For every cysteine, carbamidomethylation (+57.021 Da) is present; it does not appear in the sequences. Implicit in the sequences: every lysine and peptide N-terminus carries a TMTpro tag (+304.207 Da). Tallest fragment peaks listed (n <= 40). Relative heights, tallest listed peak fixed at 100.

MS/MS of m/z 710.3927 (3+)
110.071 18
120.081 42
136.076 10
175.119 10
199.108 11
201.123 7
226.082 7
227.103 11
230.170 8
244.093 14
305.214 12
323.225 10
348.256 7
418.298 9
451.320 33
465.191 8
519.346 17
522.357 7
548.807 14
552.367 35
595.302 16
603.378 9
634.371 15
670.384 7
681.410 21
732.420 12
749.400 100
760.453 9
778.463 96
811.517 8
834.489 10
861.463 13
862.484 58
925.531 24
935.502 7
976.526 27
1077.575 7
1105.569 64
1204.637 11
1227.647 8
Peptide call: TIDDLNEVFPETK
Probability: 98%
Modifications: only the fixed ones; Calculated monoisotopic mass: 2128.1549 Da; Precursor mass error: +0.6 ppm; Explained intensity: 77%; Bond coverage: 11 of 12; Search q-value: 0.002; Cleavage: one end was not made by the enzyme
Ion assignments:
m/z 749.400: b4+
m/z 778.463: y4+
m/z 1105.569: b7+
m/z 862.484: b5+
m/z 120.081: Imm-F
m/z 552.367: y2+
m/z 451.320: y1+
m/z 976.526: b6+
m/z 925.531: y5+
m/z 681.410: y3+
m/z 519.346: b2+
m/z 634.371: b3+
m/z 244.093: internal NE
m/z 305.214: intact tag
m/z 199.108: internal PE-CO
m/z 1204.637: b8+
m/z 227.103: internal PE
m/z 834.489: a5+
m/z 760.453: y4-H2O+
m/z 1077.575: a7+
m/z 226.082: internal NE-H2O

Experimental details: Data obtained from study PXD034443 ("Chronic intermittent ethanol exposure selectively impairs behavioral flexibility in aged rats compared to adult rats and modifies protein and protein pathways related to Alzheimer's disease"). The sample was sourced from Rattus norvegicus. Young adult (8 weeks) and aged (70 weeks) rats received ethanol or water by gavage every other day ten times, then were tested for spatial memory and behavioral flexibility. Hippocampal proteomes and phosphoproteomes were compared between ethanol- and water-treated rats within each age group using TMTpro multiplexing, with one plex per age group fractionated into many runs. The sample: material: hippocampus; time: aged (70 weeks old at start); tmt mix: ethanol gavage and water gavage rats; fraction: 21. Protease: trypsin. These spectra were measured on Q Exactive HF.